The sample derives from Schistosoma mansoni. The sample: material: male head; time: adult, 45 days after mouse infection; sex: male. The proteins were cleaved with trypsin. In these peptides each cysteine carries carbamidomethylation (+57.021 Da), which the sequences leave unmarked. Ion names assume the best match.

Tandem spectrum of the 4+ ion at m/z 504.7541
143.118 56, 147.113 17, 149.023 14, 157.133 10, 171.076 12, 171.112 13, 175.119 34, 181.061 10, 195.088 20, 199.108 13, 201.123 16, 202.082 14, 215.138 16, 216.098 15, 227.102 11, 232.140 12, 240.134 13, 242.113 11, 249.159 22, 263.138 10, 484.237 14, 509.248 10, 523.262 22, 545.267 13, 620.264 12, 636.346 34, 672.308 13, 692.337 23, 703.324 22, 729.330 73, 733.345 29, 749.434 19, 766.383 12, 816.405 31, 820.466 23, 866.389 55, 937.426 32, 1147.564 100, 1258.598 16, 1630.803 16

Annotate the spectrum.
a2 143.118
b2 171.112
y1 175.119
int(HG) 195.088
int(PE-CO) 199.108
int(IS) 201.123
int(SQ) 216.098
int(PE) 227.102
b3-H2O 240.134
int(PEKE) 484.237
y4 509.248
y5 672.308
y6 729.330
y7 866.389
y8 937.426
y10 1147.564
y11-H2O 1258.598
y14 1630.803

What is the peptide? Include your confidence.
GISQPEKEPLAHGYGNYR
Confidence in the match: confident